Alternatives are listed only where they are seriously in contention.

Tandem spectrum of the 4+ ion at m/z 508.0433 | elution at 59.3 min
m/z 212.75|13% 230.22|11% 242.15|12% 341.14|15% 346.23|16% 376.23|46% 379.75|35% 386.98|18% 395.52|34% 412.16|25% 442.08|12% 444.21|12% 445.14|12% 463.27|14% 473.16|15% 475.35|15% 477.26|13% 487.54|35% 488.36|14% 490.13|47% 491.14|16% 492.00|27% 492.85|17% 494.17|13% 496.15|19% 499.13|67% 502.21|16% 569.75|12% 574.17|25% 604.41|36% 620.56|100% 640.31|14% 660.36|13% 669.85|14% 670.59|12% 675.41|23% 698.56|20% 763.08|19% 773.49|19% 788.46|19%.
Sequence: K(+229.16)M(+15.99)EGVTNAVLHEVK(+229.16) (0.80); alternatively (+229.16)-KM(+15.99)EGVTNAVLHEVK(+229.16) (0.10)
Localization is not certain.
Protein: Alpha-ketoglutarate-dependent dioxygenase FTO (FTO, Q9C0B1)
Residues: 409-422
Protein's organism: Homo sapiens
Observed mass: 2028.144 Da
Annotation under the best match: 346.23: b4²⁺; 376.23: y1; 475.35: y2; 477.26: a2 or y6²⁺; 569.75: y8²⁺; 604.41: y3; 620.56: y9²⁺; 669.85: y10²⁺; 698.56: y11²⁺; 763.08: y12²⁺; 773.49: b5-NH3

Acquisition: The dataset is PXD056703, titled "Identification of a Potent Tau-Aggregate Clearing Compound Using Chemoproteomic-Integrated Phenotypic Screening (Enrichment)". Sample organism: Homo sapiens. Recorded for this sample: strain: SH-SY5Y; material: cell lysate; extract: streptavidin enrichment of probe-labelled proteins. Proteolysis was carried out with trypsin. Instrument: Orbitrap Fusion Lumos; fragmentation: CID. Low-resolution MS/MS; allow 0.5 m/z on fragment masses.